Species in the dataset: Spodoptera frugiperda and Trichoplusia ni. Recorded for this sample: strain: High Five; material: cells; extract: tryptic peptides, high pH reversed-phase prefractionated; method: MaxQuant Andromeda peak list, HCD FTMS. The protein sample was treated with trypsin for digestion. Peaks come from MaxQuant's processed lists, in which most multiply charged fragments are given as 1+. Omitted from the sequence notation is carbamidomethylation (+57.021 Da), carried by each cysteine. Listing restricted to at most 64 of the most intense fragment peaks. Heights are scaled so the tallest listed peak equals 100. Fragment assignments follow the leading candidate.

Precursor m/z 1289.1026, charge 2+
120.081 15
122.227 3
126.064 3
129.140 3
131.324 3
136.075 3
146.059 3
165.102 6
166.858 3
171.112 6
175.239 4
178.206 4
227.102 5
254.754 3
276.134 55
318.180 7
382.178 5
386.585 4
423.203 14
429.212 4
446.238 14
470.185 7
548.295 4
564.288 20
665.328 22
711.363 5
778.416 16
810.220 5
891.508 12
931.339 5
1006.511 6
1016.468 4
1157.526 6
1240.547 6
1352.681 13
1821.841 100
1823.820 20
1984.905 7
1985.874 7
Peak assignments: y5 at 564.29 | y6 at 665.33 | y7 at 778.42 | y8 at 891.51 | y9 at 1006.51 | y12 at 1352.68 | y16 at 1821.84 | y17 at 1984.91 | b2 at 171.11 | b3 at 318.18 | b4 at 446.24 | b4-NH3 at 429.21 | internal PE at 227.10 | internal FQ at 276.13 | internal FQF at 423.20 | imm(F) at 120.08 | imm(Y) at 136.08
Call: AVFQFYPENESQMDLLTSQAMK
Assignment confidence: 0.99
Mods: none | Monoisotopic mass: 2576.1927 Da | Precursor mass error: -0.8 ppm | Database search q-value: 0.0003 | Source protein: 18S rRNA (guanine-N(7))-methyltransferase (LOC113502957, A0A7E5WJM9) | Location: 156-177 | Organism: Trichoplusia ni